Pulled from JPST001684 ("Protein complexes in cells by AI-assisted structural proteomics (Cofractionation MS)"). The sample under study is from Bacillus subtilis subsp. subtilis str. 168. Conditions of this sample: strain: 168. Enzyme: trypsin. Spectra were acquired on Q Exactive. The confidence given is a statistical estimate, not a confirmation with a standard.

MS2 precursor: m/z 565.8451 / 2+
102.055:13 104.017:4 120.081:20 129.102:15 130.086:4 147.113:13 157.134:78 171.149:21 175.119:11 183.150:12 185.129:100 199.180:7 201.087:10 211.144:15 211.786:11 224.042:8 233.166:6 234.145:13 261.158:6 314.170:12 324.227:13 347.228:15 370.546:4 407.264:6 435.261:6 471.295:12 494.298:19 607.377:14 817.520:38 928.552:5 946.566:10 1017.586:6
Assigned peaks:
- y1, 147.11
- y2, 234.15
- y3, 347.23
- y4, 494.30
- y5, 607.38
- y7, 817.52
- y8, 946.57
- y9, 1017.59
- b2, 185.13
- b3, 314.17
- y1-H2O, 129.10
- y1-NH3, 130.09
- y8-H2O, 928.55
- a2, 157.13
- int. PL-CO, 183.15
- int. AE, 201.09
- int. PL, 211.14
- int. LF-CO, 233.17
- int. LF, 261.16
- int. PLL, 324.23
- int. PLLF, 471.30
- E immonium, 102.06
- F immonium, 120.08
Sequence: LAEPLLFLSK (confident)
PTMs: none | Theoretical neutral mass: 1129.6747 Da | Error: +0.8 ppm | Matched intensity: 85% | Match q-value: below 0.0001 | Source protein: ATP-dependent helicase/nuclease subunit A (addA, P23478) | Protein positions: 448-457 | Precursor neutral mass: 1129.676 Da